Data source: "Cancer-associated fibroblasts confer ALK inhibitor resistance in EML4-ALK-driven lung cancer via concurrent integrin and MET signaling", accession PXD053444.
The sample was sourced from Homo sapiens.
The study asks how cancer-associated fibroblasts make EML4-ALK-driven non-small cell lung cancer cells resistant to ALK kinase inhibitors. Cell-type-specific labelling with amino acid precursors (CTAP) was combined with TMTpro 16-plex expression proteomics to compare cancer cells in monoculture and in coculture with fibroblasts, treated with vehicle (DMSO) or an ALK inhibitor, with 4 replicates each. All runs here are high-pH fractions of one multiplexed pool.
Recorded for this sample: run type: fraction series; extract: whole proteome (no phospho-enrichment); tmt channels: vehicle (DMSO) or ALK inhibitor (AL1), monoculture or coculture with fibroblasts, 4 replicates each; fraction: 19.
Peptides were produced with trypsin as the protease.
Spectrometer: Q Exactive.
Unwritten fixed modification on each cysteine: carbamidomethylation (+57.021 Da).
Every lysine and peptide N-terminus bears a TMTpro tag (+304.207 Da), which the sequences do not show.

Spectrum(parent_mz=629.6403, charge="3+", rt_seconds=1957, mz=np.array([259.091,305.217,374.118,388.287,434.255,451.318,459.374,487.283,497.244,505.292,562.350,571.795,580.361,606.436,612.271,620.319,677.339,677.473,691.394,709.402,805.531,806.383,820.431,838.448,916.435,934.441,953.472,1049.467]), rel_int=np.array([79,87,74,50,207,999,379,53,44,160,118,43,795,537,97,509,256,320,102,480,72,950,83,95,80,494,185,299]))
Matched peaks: 451.318 is y1 +K | 580.361 is y2 +E | 709.402 is y3 +E | 838.448 is y4 +E | 953.472 is y5 +D | 434.255 is b1 +E | 505.292 is b2 +A | 620.319 is b3 +D | 677.339 is b4 +G | 806.383 is b5 +E | 934.441 is b6 +Q | 1049.467 is b7 +D | 562.350 is y2-H2O | 691.394 is y3-H2O | 820.431 is y4-H2O | 487.283 is b2-H2O | 916.435 is b6-H2O | 259.091 is internal EE | 374.118 is internal DEE
Best match: EADGEQDEEEK, probability 99%
Modifications: only the fixed ones
Elemental formula: C65[13C]14H125N15[15N]4O33
Precursor error: -2.5 ppm
Matched intensity: 79%
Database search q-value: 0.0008
Source protein: Cell division cycle and apoptosis regulator protein 1 (CCAR1, Q8IX12)
Location: 607-617
Neutral mass: 1885.899 Da